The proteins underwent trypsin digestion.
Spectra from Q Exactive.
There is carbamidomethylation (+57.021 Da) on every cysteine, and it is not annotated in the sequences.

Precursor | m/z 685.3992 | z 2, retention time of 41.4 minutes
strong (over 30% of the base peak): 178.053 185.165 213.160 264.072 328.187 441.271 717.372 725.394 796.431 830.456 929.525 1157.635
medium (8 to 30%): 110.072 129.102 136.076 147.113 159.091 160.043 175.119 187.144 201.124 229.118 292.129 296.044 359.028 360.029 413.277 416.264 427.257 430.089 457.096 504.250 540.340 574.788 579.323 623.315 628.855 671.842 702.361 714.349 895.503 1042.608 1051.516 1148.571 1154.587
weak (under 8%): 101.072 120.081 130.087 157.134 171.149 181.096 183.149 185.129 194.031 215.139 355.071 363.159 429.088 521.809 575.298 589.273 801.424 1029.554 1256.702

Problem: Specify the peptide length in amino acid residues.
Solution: It contains 12 residues.

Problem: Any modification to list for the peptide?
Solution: No, none.

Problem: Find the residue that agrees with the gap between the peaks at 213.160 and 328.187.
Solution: Delta = 115.027; match: aspartate (D) (residue mass 115.027).

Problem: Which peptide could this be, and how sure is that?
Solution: IVDLVLGRPMEK (confident, 99%)

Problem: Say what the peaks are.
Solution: 147.11 = y1; 504.25 = y4; 717.37 = y6; 830.46 = y7; 929.53 = y8; 1042.61 = y9; 521.81 = y9 2+; 1157.64 = y10; 579.32 = y10 2+; 1256.70 = y11; 628.86 = y11 2+; 213.16 = b2; 328.19 = b3; 441.27 = b4; 540.34 = b5; 129.10 = y1-H2O; 130.09 = y1-NH3; 185.17 = a2; 413.28 = a4; 201.12 = int DL-CO; 229.12 = int DL; 427.26 = int VDLV

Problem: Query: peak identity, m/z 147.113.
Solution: mz=147.113; ion=y1; description=the last residue (K), charge 1+